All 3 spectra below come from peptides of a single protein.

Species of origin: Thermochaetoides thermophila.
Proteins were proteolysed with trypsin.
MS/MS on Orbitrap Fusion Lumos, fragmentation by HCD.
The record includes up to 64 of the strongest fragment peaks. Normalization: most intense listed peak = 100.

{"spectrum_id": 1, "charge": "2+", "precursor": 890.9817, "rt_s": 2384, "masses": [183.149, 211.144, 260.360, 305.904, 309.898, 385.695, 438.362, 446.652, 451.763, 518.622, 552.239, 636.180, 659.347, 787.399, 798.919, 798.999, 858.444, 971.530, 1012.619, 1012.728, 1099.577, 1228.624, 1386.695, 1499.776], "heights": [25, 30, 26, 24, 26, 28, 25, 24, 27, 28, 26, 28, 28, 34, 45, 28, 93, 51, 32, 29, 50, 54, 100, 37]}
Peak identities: internal LP-CO = 183.15, internal LP = 211.14, y5 = 659.35, y6 = 787.40, y14 2+ = 798.92, y7 = 858.44, y8 = 971.53, y9 = 1099.58, y10 = 1228.62, y12 = 1386.70, y13 = 1499.78
Proposed sequence: ALPLSAEQLAQQNELR (very high)

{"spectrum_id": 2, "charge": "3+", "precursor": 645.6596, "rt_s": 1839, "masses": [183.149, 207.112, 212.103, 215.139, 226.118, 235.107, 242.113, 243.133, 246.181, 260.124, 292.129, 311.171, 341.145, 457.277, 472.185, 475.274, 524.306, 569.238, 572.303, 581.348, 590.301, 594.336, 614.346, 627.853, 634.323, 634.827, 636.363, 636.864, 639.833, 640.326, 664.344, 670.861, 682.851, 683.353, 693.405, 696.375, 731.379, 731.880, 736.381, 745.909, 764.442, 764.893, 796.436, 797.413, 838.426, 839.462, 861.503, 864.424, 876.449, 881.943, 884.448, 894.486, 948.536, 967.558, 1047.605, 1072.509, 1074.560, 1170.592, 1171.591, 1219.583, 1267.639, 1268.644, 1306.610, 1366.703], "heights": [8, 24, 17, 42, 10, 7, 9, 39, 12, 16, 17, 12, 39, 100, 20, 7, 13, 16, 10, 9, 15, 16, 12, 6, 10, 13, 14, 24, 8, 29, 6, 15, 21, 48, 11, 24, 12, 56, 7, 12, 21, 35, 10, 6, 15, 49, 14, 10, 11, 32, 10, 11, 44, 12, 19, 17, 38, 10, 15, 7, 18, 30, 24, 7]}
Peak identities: b3-H2O = 242.11, y2 = 246.18, b3 = 260.12, internal SFG = 292.13, internal PNV = 311.17, y4 = 457.28, y9-H2O 2+ = 475.27, y5 = 572.30, y13 2+ = 670.86, y14 2+ = 736.38, y15 2+ = 764.89, y16 2+ = 838.43, y8 = 839.46, y17 2+ = 881.94, y9 = 967.56
Proposed sequence: TASFGMSTGQKPAVDPNVK (very high)
Looks chimeric with: PQDMPPPGGYEAVQYKR/3 at m/z 644.98, with b2 = 226.12, b3 = 341.15, b4 = 472.19, b5 = 569.24, y4 = 594.34, y5 = 693.41, y6 = 764.44, y10 = 1170.59, y11 = 1267.64

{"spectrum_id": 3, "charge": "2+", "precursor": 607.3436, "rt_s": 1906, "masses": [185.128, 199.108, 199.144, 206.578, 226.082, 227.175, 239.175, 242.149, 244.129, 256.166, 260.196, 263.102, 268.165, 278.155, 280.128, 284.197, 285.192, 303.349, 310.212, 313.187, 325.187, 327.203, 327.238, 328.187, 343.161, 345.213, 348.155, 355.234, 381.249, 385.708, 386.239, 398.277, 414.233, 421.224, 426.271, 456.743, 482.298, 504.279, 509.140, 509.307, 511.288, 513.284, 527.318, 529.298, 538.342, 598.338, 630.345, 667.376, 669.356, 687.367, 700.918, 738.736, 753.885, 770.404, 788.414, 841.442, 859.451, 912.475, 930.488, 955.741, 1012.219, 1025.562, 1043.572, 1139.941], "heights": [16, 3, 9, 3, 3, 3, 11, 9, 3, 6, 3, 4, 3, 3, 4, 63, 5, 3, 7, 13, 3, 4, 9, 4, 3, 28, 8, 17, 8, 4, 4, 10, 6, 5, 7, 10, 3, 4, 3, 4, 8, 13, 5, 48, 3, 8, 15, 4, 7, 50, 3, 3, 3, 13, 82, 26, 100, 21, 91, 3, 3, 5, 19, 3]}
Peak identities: internal LA = 185.13, internal TP = 199.11, internal LL = 227.18, internal AAT = 244.13, internal LAA = 256.17, b3 = 284.20, y3-H2O = 327.20, a4 = 327.24, y3-NH3 = 328.19, internal GTPS = 343.16, y3 = 345.21, b4 = 355.23, y8-H2O 2+ = 385.71, a5 = 398.28, y4-H2O = 414.23, y9-H2O 2+ = 421.22, b5 = 426.27, y10-H2O 2+ = 456.74, b6-H2O = 509.31, y5-H2O = 511.29, y11-H2O 2+ = 513.28, b6 = 527.32, y5 = 529.30, prec-H2O 2+ = 598.34, y6 = 630.35, b8-H2O = 667.38, y7-H2O = 669.36, y7 = 687.37, y8-H2O = 770.40, y8 = 788.41, y9-H2O = 841.44, y9 = 859.45, y10-H2O = 912.48, y10 = 930.49, y11-H2O = 1025.56, y11 = 1043.57
Proposed sequence: GLLAATGTPSPTK (very high)

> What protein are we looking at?
Nucleoporin NUP159 (NUP159, G0SBS8, Chaetomium thermophilum).

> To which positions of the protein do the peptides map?
TASFGMSTGQKPAVDPNVK (1073-1091), ALPLSAEQLAQQNELR (1271-1286), GLLAATGTPSPTK (1423-1435).

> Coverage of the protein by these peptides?
The coverage comes to 48 of 1481 residues, or 3%.